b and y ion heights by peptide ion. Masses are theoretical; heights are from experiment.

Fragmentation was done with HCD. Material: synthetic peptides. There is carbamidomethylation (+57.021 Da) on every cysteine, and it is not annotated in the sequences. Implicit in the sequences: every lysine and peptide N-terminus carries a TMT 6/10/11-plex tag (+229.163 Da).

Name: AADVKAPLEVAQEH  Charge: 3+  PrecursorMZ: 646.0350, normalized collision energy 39
156.077/809 y1
285.119/130 y2
301.207/80 b1
372.244/30 b2
413.178/30 y3
472.302/220 b5++
484.215/50 y4
487.271/270 b3
507.821/470 b6++
556.347/70 b7++
586.340/70 b4
612.889/310 b8++
677.411/999 b9++
726.945/370 b10++
762.464/240 b11++
826.493/100 b12++
891.014/150 b13++
1014.635/40 b6

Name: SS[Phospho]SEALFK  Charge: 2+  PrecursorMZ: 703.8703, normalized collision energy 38
317.202/470 b1
376.276/999 y1
484.201/60 b2
523.344/649 y2
636.428/300 y3
700.275/110 b4
707.465/310 y4
771.312/80 b5
836.508/80 y5
884.396/40 b6
923.540/180 y6

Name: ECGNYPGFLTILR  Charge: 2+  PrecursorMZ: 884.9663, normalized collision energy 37
175.119/669 y1
288.203/120 y2
359.213/470 b1
401.287/90 y3
502.335/100 y4
519.243/190 b2
576.265/160 b3
615.419/70 y5
690.308/759 b4
762.487/40 y6
819.509/90 y7
853.371/999 b5
916.561/659 y8
950.424/20 b6
1007.445/400 b7
1079.625/190 y9
1154.514/290 b8
1193.668/80 y10
1250.689/180 y11
1267.598/120 b9
1368.646/110 b10
1410.720/350 y12
1481.730/30 b11
1594.814/140 b12

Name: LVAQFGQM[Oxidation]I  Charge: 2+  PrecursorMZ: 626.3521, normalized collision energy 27
279.137/895 y2
343.254/65 b1
407.196/78 y3
442.323/182 b2
464.217/104 y4
513.360/208 b3
611.286/156 y5
641.418/999 b4
739.344/26 y6
788.487/610 b5
845.508/350 b6
973.567/817 b7
1120.602/52 b8

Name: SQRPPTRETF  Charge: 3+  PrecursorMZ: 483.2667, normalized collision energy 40
166.086/500 y1
267.134/150 y2
301.185/999 b3++
317.202/490 b1
349.711/90 b4++
375.693/60 y6++
398.237/40 b5++
424.219/190 y7++
445.261/579 b2
448.761/190 b6++
502.270/60 y8++
526.812/40 b7++
552.278/70 y4
566.299/50 y9++
591.333/30 b8++
601.362/80 b3
653.325/150 y5
750.378/599 y6
847.431/949 y7

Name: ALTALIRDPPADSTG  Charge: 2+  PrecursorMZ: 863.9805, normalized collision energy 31
177.087/20 y2
301.207/220 b1
414.291/170 b2
484.826/50 b7++
515.339/90 b3
542.340/609 b8++
547.236/50 y6
586.376/80 b4
590.866/20 b9++
639.393/20 b10++
644.289/609 y7
674.911/40 b11++
699.460/100 b5
732.425/999 b12++
759.316/20 y8
775.941/70 b13++
812.544/50 b6
826.464/90 b14++
915.417/30 y9
968.645/30 b7
1028.501/30 y10
1083.672/310 b8
1141.585/30 y11
1212.622/40 y12
1313.670/70 y13
1426.754/50 y14

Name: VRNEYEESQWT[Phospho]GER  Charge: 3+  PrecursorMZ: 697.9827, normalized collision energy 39
175.119/999 y1
243.174/210 b2++
300.195/150 b3++
304.162/60 y2
329.239/80 b1
361.183/629 y3
364.716/669 b4++
446.248/150 b5++
510.769/769 b6++
575.291/639 b7++
618.807/380 b8++
682.836/509 b9++
775.875/70 b10++
1020.531/100 b6
1149.574/80 b7
1236.606/60 b8
1364.664/110 b9

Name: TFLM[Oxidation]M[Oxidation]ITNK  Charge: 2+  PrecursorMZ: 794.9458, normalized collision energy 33
331.218/569 b1
376.276/380 y1
478.286/480 b2
490.319/340 y2
591.370/999 b3
704.450/260 y4
738.406/170 b4
851.486/80 y5
885.441/30 b5
998.525/80 b6
1111.605/20 y7
1213.616/20 b8
1258.674/30 y8

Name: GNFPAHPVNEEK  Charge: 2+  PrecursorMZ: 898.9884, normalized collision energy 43
287.192/270 b1
376.276/500 y1
401.235/989 b2
427.230/30 b6++
505.318/290 y2
548.303/999 b3
634.361/130 y3
645.356/220 b4
716.393/619 b5
748.404/260 y4
847.472/80 y5
853.452/210 b6
944.525/559 y6
1081.584/40 y7
1249.674/30 y9